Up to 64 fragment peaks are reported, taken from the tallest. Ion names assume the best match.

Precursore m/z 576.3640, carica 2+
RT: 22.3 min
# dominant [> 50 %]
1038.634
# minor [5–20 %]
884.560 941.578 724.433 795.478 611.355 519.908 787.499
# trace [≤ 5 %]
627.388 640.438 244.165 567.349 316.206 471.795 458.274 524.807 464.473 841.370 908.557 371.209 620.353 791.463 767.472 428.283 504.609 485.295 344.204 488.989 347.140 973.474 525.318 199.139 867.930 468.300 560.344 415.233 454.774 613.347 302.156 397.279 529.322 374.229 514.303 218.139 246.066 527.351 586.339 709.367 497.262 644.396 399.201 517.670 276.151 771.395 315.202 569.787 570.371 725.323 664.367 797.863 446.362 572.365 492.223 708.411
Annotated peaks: y(2) +PK (244.17); y(3) +A (315.20); y(4) +I (428.28); y(5) +V (527.35); y(6) +L (640.44); y(7) +F (787.50); y(8) +P (884.56); y(9) +G (941.58); y(10) +P (1038.63); b(7) (724.43); b(9) +IA (908.56); precursor-H2O²⁺ (567.35); internal LVIA (397.28); internal PGPF (399.20); internal GPFL (415.23); internal PGPFLV (611.36)
Best match: IPGPFLVIAPK
Estimated probability: 99%
Modified residues: none; Molecular formula: C58H94N12O12; Calculated monoisotopic mass: 1150.7114 Da; Explained intensity: 63%; Cleavages seen: 9 of 10; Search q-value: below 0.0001; Protein: ISWI chromatin-remodeling complex ATPase ISW1 (ISW1, P38144); Residues: 244-254; Taxon: Saccharomyces cerevisiae; Neutral mass: 1150.713 Da

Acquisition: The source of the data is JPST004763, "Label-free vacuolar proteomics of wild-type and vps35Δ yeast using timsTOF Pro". The sample was taken from Saccharomyces cerevisiae. Sample conditions: strain: BY4741; material: isolated vacuoles; genotype: vps35 deletion; time: stationary phase. Protease: trypsin. MS/MS acquired on timsTOF Pro.